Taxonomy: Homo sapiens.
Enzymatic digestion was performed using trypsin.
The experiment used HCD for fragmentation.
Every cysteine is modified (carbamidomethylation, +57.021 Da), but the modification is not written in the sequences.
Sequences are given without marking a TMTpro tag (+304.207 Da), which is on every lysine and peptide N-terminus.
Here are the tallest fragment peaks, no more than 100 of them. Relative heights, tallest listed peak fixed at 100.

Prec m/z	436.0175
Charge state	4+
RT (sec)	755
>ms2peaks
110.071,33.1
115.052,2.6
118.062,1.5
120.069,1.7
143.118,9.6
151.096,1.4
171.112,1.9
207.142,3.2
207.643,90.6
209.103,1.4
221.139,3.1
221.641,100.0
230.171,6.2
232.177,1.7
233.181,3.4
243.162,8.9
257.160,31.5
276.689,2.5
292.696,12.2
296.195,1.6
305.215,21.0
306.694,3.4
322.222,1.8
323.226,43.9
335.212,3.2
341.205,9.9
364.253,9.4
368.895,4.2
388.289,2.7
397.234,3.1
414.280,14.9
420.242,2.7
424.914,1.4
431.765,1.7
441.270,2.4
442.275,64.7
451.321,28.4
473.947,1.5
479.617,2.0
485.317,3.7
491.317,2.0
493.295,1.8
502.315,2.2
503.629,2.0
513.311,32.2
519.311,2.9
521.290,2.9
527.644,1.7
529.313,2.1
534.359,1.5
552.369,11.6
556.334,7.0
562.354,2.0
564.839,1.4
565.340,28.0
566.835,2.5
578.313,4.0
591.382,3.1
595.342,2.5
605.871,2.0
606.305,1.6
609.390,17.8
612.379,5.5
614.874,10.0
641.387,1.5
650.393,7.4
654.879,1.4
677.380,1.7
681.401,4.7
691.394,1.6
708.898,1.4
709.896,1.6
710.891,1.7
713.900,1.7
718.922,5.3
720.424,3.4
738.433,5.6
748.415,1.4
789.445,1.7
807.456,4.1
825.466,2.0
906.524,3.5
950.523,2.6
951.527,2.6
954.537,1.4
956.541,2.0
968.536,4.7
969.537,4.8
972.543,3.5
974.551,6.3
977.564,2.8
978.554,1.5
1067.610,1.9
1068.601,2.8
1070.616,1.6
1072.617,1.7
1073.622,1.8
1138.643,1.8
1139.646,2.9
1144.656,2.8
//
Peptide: HAGSLINHRK 0.70; something unlisted 0.30
Peak annotations:
mz,ion
110.071,Imm-H
221.641,b1(2+)
257.160,b2(2+)
305.215,tag ion
414.280,a1
431.765,p-NH3(4+)
442.275,b1
451.321,y1
485.317,a2
513.311,b2
605.871,y8-H2O(2+)
614.874,y8(2+)
641.387,y9-H2O(2+)
650.393,y9(2+)